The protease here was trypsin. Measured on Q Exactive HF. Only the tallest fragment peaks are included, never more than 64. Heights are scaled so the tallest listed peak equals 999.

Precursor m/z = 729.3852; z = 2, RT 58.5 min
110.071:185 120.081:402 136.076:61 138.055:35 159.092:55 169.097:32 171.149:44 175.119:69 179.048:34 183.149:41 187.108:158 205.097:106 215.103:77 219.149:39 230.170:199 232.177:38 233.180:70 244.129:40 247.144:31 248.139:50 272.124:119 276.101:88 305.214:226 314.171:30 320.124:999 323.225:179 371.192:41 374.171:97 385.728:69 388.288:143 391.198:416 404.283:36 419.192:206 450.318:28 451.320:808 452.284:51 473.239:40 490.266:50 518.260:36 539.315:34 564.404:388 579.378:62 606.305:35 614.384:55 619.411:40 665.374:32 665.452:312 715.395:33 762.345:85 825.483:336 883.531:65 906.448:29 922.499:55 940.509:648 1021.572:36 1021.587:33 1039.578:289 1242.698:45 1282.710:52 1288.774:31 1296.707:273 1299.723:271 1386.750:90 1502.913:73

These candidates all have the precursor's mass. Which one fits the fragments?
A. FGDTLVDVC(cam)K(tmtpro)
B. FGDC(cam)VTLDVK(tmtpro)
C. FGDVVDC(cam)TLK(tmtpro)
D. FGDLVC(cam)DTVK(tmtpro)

Answer C: FGDVVDC(cam)TLK(tmtpro).

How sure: secure, 99%
Peaks accounted for:
- y1+, 451.320
- y2+, 564.404
- y3+, 665.452
- y4+, 825.483
- y5+, 940.509
- y6+, 1039.578
- b2+, 205.097
- b3+, 320.124
- b4+, 419.192
- b5+, 518.260
- y5-H2O+, 922.499
- y6-H2O+, 1021.572
- a4+, 391.198
- a5+, 490.266
- int. DV-CO, 187.108
- int. DV, 215.103
- int. GDV, 272.124
- int. DVV, 314.171
- int. GDVV, 371.192
- immonium F, 120.081
- intact tag, 305.214